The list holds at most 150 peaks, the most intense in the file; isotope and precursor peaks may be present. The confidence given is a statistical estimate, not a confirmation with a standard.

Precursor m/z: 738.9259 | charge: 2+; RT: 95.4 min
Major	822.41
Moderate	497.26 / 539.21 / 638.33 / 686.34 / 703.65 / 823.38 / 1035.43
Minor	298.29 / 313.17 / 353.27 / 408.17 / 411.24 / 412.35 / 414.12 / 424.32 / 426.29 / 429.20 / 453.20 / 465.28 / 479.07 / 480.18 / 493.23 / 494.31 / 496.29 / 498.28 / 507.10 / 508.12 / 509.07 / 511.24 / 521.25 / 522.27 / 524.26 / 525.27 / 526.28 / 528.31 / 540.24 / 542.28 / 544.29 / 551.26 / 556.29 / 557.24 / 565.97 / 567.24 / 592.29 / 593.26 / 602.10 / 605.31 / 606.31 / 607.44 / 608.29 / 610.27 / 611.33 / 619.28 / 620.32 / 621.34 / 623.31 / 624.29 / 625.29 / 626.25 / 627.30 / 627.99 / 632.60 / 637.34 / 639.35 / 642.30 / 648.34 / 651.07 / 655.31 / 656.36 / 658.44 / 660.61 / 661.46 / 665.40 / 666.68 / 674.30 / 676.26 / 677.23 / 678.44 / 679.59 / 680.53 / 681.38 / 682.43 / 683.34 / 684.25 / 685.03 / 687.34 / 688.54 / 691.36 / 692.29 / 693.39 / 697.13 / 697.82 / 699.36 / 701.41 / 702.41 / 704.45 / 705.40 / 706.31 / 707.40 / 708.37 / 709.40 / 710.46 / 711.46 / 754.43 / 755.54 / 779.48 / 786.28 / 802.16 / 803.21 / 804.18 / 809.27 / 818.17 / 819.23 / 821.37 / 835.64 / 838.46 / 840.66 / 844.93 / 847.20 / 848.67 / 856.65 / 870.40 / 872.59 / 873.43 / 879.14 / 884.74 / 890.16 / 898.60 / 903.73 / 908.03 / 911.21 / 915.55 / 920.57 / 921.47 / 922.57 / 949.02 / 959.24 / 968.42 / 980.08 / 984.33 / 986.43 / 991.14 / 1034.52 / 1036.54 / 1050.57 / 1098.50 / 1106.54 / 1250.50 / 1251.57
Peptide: LLGSANVVPEALQR[+10.0083]
Assignment confidence: 0.99
Modified residues: a heavy SILAC label on R14
Molecular formula: C58[13C]6H111N15[15N]4O20
Monoisotopic mass: 1475.8335 Da
Error: +2.5 ppm
Bonds covered: 8 of 13
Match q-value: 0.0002
Neutral mass: 1475.837 Da
Residues whose order the peaks leave open: L1-S4, P9-E10, Q13-R14
Fragment ions: 313.17 y2, 426.29 y3, 497.26 y4, 822.41 y7, 921.47 y8, 1035.43 y9, 1106.54 y10, 556.29 b6, 655.31 b7, 754.43 b8, 608.29 y5-H2O, 705.40 y6-H2O, 539.21 b6-NH3, 637.34 b7-H2O, 638.33 b7-NH3, 1034.52 b11-NH3, 498.28 y4 isotope, 540.24 b6-NH3 isotope, 639.35 b7-NH3 isotope, 656.36 b7 isotope, 755.54 b8 isotope, 823.38 y7 isotope, 922.57 y8 isotope, 1036.54 y9 isotope

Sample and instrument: Biological source: Homo sapiens. The sample: strain: RPE-1; material: cell lysate; extract: GFP nanotrap immunoprecipitation; silac channels: GFP (light), GFP-SNX3 (medium), GFP-SNX12 (heavy). Protease used: trypsin. Which instrument and fragmentation? LTQ Orbitrap Velos and CID. Low-resolution MS/MS; allow 0.5 m/z on fragment masses.